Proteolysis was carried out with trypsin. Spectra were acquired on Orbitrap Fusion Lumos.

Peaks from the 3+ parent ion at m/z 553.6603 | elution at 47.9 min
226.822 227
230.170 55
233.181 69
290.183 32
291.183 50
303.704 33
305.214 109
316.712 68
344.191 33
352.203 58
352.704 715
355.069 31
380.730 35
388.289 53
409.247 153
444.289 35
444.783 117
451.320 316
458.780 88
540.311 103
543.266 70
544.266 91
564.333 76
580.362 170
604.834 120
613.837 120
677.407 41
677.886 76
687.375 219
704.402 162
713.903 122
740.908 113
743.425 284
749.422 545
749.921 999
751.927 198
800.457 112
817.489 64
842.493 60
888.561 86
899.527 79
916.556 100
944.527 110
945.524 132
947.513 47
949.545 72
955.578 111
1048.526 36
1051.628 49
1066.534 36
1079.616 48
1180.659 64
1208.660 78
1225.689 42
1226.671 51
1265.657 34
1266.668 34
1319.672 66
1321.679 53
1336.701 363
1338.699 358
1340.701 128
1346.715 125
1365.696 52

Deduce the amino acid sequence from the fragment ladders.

Given a precursor m/z of 553.6603 and a charge of 3+, the neutral mass equals 1657.959 Da.

y ions in order from the C-terminus, measured from water plus a proton (19.018):
y1 451.320: +432.302 = K(+304.21)
y2 580.362: +129.042 = E
y3 743.425: +163.063 = Y
y4 842.493: +99.068 = V
y5 955.578: +113.085 = L/I
Whole peptide (MH+) minus the last y ion: 703.39 = a gap of unknown composition

b series read N-terminus first; origin at a proton (1.007):
b(n) 704.402: +703.395 = a gap of unknown composition
b(n) 817.489: +113.087 = L/I
b(n) 916.556: +99.067 = V
b(n) 1079.616: +163.060 = Y
b(n) 1208.660: +129.044 = E
The last b ion falls 432.30 short of MH+ minus water, which corresponds to K(+304.21)

These steps get as far as <gap 703.395>LVYEK(+304.21), leaving the gaps open. Mass does not tell L from I, so L stands for either.

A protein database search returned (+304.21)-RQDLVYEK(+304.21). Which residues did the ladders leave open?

703.395 = (+304.21)-RQD (calculated 703.394)
The whole peptide comes to 1657.965 Da, against 1657.959 measured.

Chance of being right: 0.99
Explained peaks: 451.320 (y1), 580.362 (y2), 743.425 (y3), 842.493 (y4), 955.578 (y5), 704.402 (b3), 352.704 (b3 2+), 817.489 (b4), 409.247 (b4 2+), 916.556 (b5), 458.780 (b5 2+), 1079.616 (b6), 540.311 (b6 2+), 1208.660 (b7), 604.834 (b7 2+), 1180.659 (y7-H2O), 687.375 (b3-NH3), 344.191 (b3-NH3 2+), 800.457 (b4-NH3), 899.527 (b5-NH3), 888.561 (a5), 1051.628 (a6), 305.214 (intact tag)